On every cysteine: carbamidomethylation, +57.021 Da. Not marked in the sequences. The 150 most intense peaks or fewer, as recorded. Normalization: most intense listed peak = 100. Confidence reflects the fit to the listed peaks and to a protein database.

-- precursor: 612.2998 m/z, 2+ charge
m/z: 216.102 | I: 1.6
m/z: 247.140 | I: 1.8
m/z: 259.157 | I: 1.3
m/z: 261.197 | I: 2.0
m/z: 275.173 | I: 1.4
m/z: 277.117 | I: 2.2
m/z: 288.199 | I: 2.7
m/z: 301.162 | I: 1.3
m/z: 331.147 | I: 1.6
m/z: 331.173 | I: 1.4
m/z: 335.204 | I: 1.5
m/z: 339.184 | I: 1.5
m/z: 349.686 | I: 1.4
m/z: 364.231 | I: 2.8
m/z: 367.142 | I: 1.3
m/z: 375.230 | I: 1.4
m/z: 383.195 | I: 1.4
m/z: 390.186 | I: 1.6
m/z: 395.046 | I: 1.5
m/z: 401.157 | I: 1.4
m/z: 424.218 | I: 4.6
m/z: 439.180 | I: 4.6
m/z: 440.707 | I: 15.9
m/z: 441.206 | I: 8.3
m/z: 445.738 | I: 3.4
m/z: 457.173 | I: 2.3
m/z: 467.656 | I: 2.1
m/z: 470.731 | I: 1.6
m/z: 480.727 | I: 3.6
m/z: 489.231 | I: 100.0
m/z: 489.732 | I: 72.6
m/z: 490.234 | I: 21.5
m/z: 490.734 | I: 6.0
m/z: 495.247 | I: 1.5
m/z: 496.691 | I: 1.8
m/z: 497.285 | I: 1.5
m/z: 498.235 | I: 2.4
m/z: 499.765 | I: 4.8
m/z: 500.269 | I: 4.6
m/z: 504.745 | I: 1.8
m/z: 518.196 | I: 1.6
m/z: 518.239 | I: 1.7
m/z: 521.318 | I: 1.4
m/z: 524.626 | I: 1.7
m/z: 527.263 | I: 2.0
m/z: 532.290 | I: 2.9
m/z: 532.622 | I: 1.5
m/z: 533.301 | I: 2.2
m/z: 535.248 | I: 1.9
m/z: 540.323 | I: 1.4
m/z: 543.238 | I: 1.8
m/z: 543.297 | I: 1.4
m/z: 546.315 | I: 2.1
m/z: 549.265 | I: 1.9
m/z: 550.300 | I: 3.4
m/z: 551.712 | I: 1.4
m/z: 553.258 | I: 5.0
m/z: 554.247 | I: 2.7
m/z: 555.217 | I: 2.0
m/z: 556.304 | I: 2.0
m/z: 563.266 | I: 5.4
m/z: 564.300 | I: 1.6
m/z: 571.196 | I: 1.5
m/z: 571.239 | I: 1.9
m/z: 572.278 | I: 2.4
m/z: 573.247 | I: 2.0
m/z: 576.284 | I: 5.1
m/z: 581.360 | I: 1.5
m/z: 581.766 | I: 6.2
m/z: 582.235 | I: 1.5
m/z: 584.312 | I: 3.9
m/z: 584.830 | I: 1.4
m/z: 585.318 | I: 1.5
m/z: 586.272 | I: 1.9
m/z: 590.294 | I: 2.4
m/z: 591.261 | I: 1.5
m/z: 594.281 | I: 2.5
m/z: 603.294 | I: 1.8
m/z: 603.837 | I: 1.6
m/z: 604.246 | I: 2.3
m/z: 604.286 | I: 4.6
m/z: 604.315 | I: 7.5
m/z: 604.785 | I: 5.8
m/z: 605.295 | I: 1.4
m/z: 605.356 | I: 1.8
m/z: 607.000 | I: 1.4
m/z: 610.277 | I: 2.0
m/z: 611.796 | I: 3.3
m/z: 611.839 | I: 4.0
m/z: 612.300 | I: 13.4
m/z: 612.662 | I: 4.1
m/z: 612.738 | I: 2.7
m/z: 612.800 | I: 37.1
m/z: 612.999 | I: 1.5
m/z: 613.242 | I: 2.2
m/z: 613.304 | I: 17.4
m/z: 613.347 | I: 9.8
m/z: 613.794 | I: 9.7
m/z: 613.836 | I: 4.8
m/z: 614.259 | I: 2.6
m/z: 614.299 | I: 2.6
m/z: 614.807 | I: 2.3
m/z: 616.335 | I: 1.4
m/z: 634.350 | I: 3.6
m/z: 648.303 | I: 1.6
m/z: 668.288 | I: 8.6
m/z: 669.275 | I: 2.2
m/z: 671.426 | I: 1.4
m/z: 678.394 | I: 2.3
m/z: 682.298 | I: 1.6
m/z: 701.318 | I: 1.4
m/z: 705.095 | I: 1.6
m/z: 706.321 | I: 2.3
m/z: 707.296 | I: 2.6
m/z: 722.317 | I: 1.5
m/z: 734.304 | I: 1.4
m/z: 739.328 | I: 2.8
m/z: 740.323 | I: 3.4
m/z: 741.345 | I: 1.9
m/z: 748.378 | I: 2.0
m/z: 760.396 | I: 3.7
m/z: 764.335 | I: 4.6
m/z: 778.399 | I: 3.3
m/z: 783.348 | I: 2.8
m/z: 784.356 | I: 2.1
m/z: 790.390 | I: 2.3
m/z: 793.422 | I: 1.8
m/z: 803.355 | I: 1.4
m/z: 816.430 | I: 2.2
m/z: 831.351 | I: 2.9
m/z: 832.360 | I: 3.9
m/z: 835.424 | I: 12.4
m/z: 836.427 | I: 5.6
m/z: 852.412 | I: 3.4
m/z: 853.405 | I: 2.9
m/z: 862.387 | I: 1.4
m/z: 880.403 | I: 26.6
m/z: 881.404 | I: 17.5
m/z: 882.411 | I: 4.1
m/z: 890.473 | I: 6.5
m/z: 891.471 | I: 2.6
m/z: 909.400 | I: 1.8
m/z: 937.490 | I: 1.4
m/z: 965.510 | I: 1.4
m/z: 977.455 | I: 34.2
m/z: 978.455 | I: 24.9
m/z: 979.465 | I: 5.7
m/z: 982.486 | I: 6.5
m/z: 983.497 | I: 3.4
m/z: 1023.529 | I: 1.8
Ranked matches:
1. VFPPTEENYK [99%]
Precursor error: -1.6 ppm
Ion assignments: y3 = 424.218; y4 = 553.258; y5 = 682.298; y6 = 783.348; y7 = 880.403; y7++ = 440.707; y8 = 977.455; y8++ = 489.231; b2 = 247.140; y4-H2O = 535.248; y7-H2O = 862.387; y9-NH3++ = 554.247; parent-H2O++ = 603.294; parent++ = 612.300; int PPTEEN = 668.288; y7++ 13C = 441.206; y8++ 13C = 489.732; y8++ 13C2 = 490.234; y8++ 13C3 = 490.734; y6 13C = 784.356; y7 13C = 881.404; y7 13C2 = 882.411; y8 13C = 978.455; y8 13C2 = 979.465

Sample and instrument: The sample was prepared from Flavobacterium sp. F52. Conditions of this sample: material: whole cells; medium: minimal A medium with glucose. enzyme=trypsin. The mass spectrometer was Orbitrap Fusion.